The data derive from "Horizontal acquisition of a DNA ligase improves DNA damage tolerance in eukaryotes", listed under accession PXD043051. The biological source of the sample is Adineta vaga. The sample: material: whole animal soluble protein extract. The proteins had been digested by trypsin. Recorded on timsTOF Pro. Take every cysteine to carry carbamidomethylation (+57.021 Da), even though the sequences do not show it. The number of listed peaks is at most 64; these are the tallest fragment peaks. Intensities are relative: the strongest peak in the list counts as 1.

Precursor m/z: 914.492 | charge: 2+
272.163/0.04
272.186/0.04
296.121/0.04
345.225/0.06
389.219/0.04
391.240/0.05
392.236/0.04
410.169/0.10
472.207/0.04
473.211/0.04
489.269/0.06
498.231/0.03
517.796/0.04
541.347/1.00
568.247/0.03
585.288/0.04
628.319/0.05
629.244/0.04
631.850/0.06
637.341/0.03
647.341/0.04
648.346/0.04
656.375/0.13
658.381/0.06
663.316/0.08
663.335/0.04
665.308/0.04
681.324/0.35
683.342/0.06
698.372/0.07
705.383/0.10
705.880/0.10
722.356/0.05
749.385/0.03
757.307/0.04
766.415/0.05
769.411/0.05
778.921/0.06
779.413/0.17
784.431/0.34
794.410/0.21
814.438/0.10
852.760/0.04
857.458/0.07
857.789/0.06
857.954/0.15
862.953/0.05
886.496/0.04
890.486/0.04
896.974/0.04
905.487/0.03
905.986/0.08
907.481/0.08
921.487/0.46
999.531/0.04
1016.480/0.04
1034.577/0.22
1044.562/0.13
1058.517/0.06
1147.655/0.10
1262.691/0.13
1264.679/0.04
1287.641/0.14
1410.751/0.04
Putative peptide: LSAFFDIIHQDPVIGR [99%]
Modifications: none
Chemical formula: C85H130N22O23
Calculated monoisotopic mass: 1826.9679 Da
Backbone bonds with an ion: 12 of 15
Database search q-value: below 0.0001
Measured neutral mass: 1826.969 Da
Residues whose order the peaks leave open: P12-V13, I14-R16
Peaks accounted for: [(345.225, "y3"), (541.347, "y5"), (656.375, "y6"), (784.431, "y7"), (921.487, "y8"), (1034.577, "y9"), (517.796, "y9^2"), (1147.655, "y10"), (1262.691, "y11"), (631.850, "y11^2"), (705.383, "y12^2"), (778.921, "y13^2"), (814.438, "y14^2"), (857.954, "y15^2"), (272.163, "b3"), (681.324, "b6"), (794.410, "b7"), (907.481, "b8"), (1044.562, "b9"), (1287.641, "b11"), (766.415, "y7-18"), (663.316, "b6-18"), (905.487, "parent-18^2"), (905.986, "parent-17^2"), (410.169, "int FFD"), (489.269, "int FDII"), (705.880, "y12^2 isotope")]